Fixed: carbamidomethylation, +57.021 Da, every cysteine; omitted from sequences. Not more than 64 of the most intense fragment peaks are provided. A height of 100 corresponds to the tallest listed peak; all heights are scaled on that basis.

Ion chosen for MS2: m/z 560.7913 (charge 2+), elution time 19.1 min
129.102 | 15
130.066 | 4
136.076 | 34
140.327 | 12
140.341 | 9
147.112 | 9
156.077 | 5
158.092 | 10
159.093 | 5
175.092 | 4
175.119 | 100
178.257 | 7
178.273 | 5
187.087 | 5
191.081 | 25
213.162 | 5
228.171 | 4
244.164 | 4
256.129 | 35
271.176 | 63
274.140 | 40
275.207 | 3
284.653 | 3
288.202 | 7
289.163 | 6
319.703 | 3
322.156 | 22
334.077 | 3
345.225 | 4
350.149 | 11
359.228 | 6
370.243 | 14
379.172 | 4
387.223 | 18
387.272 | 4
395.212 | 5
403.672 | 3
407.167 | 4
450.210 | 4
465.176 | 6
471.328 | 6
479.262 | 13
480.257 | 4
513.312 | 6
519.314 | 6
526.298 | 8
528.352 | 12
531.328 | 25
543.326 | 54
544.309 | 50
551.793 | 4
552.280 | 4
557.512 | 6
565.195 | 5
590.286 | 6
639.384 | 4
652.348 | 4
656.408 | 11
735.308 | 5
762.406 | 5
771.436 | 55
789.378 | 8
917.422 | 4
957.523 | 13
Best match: YWDQGPVKK
Match probability: 99%
Monoisotopic mass: 1119.5713 Da; Precursor error: -2.9 ppm; Intensity explained: 26%; Cleavages seen: 7 of 8; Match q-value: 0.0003; Protein: Protein disulfide-isomerase-like protein of the testis (Pdilt, Q9DAN1); Protein positions: 380-388; Precursor neutral mass: 1119.568 Da
What each peak is: y1-H2O at 129.102 | Imm-Y at 136.076 | y1 at 147.112 | Imm-W at 159.093 | y2 at 275.207 | a2 at 322.156 | b2 at 350.149 | b3 at 465.176 | y4 at 471.328 | y8 2+ at 479.262 | y5 at 528.352 | p-NH3 2+ at 552.280 | y6-NH3 at 639.384 | y6 at 656.408 | y7 at 771.436 | y8 at 957.523

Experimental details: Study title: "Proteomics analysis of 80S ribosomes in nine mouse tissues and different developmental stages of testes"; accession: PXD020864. Source organism: Mus musculus. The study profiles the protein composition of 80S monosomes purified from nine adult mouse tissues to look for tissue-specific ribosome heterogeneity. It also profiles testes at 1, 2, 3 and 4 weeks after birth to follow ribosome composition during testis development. The sample: material: testis; time: 4 weeks postnatal; extract: 80S ribosome (monosome) proteins. Digest: trypsin. MS instrument: Orbitrap Fusion Lumos | fragmentation: HCD.